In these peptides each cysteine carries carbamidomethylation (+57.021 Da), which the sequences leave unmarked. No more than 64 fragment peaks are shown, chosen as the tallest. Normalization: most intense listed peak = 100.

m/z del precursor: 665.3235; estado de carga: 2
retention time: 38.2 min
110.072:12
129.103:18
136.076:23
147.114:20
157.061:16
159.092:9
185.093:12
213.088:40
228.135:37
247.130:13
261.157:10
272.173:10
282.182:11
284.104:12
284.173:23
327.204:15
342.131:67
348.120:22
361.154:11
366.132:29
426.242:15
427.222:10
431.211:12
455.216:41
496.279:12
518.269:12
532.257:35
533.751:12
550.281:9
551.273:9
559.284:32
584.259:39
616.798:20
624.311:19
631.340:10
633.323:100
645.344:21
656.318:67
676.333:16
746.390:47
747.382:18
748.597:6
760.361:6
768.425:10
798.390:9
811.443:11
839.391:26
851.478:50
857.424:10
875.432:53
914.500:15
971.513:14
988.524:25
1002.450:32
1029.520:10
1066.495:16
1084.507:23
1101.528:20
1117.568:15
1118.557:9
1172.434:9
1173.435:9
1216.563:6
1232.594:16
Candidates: {"PDELETITM(+15.99)HK": "99%"}
Modified residues: oxidation on M9; Elemental formula: C56H92N14O21S; Calculated monoisotopic mass: 1328.6282 Da; Explained intensity: 55%; Observed mass: 1328.632 Da
Identified fragments: [(110.072, "H immonium"), (129.103, "y1-18"), (147.114, "y1"), (185.093, "a2"), (213.088, "b2"), (284.173, "y2"), (342.131, "b3"), (427.222, "a4"), (431.211, "y3"), (455.216, "b4"), (532.257, "y4"), (550.281, "y9-18^2"), (559.284, "y9^2"), (584.259, "b5"), (616.798, "y10^2"), (633.323, "parent-64^2"), (645.344, "y5"), (656.318, "parent-18^2"), (746.390, "y6"), (798.390, "b7"), (857.424, "y7-18"), (875.432, "y7"), (988.524, "y8"), (1117.568, "y9"), (1232.594, "y10")]

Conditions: The specimen is from Homo sapiens. These are HCD spectra.